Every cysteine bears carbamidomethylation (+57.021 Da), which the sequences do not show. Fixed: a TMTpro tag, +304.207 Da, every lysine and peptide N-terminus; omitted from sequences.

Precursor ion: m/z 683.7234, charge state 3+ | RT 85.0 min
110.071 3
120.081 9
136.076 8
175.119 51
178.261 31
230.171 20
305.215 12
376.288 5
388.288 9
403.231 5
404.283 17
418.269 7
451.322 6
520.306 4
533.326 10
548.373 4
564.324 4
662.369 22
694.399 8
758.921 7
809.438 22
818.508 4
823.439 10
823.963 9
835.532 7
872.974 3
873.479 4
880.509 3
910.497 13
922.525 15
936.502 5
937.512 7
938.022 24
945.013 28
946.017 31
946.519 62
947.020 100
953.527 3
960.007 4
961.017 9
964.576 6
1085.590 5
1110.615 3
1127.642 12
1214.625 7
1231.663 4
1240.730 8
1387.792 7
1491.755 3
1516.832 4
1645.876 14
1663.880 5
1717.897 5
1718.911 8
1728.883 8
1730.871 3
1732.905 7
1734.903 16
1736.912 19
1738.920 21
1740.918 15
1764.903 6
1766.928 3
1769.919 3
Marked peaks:
ion	m/z
y1 +R	175.119
y3 +LD	403.231
y4 +K	835.532
y4++	418.269
y5 +E	964.576
y6 +Y	1127.642
y6++	564.324
y7 +L	1240.730
y8 +F	1387.792
y8++	694.399
y9 +E	1516.832
y9++	758.921
y10 +E	1645.876
y10++	823.439
b1 +V	404.283
b2 +E	533.326
b3 +E	662.369
b4 +F	809.438
b5 +L	922.525
b6 +Y	1085.590
b7 +E	1214.625
b8++ +K	823.963
b9++ +L	880.509
b10++ +D	938.022
y4-NH3	818.508
y6-NH3	1110.615
a1	376.288
imm. F	120.081
imm. Y	136.076
whole tag	305.215
ID: VEEFLYEKLDR 0.99
Formula: C82[13C]14H151N17[15N]4O27; Mass error: +2.2 ppm; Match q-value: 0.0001; Taxon: Mus musculus; Stretches of unproven order: none

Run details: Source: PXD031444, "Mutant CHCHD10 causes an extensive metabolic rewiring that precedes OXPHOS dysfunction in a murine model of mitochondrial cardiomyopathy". The specimen is from Mus musculus. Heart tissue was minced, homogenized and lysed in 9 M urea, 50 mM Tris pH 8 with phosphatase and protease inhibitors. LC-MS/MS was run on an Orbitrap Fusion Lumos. Recorded for this sample: material: heart. Digested with trypsin. Fragmentation was carried out by HCD, with Orbitrap Fusion Lumos as the instrument.